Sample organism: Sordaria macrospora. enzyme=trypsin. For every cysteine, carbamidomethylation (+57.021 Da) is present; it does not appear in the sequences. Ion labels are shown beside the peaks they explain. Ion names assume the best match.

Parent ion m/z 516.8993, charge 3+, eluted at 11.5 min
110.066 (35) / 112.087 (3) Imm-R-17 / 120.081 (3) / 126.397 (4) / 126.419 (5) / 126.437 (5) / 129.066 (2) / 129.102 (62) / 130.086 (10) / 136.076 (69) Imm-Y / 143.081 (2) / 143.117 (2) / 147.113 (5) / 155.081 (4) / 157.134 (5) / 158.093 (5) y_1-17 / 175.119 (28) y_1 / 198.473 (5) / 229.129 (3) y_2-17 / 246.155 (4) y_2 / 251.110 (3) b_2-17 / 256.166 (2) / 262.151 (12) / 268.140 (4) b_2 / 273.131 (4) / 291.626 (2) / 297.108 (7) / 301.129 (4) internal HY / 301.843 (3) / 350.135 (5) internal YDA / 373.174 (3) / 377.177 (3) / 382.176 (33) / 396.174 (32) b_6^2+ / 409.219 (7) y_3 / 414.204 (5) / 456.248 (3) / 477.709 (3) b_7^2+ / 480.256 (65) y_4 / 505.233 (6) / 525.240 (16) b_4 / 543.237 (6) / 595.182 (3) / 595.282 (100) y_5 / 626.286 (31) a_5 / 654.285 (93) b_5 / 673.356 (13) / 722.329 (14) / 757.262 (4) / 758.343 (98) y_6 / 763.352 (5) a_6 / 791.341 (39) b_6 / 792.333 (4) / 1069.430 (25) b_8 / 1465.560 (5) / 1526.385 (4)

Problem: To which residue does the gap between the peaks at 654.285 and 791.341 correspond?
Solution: Gap 137.056: histidine (H), residue mass 137.059.

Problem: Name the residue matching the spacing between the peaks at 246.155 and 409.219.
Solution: They sit 163.064 apart, and that matches tyrosine (Y) (residue mass 163.063).

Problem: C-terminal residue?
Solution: R (arginine).

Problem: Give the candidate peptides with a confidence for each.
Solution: [Gln->pyro-Glu]-QREQEHYDAYAR 0.99

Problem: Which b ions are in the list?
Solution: b2, b4, b5, b6, b7 and b8.

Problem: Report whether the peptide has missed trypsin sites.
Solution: The peptide has 1, after R2.

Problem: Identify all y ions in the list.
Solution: y1, y2, y3, y4, y5 and y6.